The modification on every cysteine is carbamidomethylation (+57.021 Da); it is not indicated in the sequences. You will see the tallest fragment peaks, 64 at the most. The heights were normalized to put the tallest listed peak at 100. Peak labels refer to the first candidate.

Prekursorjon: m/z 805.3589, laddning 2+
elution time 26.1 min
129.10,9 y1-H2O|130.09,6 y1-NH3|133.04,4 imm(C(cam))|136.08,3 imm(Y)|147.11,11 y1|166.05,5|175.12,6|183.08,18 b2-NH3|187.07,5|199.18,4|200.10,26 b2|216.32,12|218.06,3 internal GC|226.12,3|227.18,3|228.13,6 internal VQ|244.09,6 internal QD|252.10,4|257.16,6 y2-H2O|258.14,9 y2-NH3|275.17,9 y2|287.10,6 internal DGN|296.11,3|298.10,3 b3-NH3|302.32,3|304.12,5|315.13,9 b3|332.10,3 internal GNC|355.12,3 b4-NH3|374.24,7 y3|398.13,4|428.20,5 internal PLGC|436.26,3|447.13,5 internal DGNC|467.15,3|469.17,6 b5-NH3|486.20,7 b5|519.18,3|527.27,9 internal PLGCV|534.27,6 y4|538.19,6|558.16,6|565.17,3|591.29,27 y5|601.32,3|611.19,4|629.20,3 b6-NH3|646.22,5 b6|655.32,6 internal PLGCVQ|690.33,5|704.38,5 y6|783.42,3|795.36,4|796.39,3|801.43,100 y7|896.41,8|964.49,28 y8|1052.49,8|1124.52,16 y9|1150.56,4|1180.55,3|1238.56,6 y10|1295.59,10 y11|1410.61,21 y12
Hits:
  AQDGNCYPLGCVQK [99%]
Formula: C66H104N20O23S2 | Monoisotopic mass: 1608.7025 Da | Precursor error: +0.5 ppm | Intensity explained: 77% | Backbone bonds with an ion: 12 of 13 | Precursor neutral mass: 1608.703 Da | Residues the ladder does not order: A1-Q2

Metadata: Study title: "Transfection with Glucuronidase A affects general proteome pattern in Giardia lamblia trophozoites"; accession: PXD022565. The biological source of the sample is Giardia duodenalis assemblage B. Sample conditions: strain: WBC6; material: trophozoites; genotype: wild type (untransfected); medium: modified TYI-S-33. The digestion used trypsin. Setup: Q Exactive HF, HCD.